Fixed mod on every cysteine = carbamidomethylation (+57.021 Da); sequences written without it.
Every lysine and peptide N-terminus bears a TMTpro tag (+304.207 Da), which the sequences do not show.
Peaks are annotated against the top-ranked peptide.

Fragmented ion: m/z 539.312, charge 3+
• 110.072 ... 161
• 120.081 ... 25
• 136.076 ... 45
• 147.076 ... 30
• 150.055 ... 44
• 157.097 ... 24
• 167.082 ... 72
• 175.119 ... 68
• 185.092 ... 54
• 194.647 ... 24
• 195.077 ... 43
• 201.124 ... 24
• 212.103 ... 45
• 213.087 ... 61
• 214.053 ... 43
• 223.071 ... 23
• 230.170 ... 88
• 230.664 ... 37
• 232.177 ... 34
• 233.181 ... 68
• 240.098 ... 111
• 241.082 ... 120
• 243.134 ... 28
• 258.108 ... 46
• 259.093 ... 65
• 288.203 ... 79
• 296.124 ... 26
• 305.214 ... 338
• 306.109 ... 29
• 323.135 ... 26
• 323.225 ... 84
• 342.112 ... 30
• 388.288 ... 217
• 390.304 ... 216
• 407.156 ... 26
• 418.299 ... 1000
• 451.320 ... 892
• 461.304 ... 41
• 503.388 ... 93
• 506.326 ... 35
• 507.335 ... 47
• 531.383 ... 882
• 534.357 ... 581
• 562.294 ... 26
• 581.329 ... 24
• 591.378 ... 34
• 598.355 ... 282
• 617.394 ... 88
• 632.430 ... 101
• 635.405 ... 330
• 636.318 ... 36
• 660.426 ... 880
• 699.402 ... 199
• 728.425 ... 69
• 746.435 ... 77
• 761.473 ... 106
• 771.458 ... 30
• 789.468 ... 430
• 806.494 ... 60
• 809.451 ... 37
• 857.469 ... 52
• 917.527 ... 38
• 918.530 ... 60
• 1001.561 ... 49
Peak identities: 240.098 int. EQ-H2O, 241.082 int. EE-H2O, 243.134 int. IE, 258.108 int. EQ, 259.093 int. EE, 305.214 cleaved tag, 390.304 a1, 418.299 b1, 451.320 y1, 503.388 a2, 531.383 b2, 534.357 y2-CH4SO, 581.329 y2-NH3, 598.355 y2, 632.430 a3, 635.405 y3-CH4SO, 660.426 b3, 699.402 y3, 761.473 a4, 771.458 b4-H2O, 789.468 b4, 809.451 y4-H2O, 917.527 b5
Proposed peptide: LIEEQTM[Oxidation]K [near certain]
Molecular formula: C58[13C]14H124N12[15N]4O22S | Matched intensity: 76% | From protein: Radixin isoform X1 (RDX, A0A9F2QYL4) | Residues: 353-360 | Protein's organism: Python bivittatus

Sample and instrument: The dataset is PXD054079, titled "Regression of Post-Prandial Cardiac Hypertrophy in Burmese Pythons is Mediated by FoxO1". The specimen is from Python bivittatus. Sample details: material: heart ventricle tissue; mixed: pooled feeding timepoints (TMT multiplex). Cleaved with trypsin. Instrument used: Q Exactive HF-X. Fragments with a clear isotope pattern were recalculated as singly charged ions.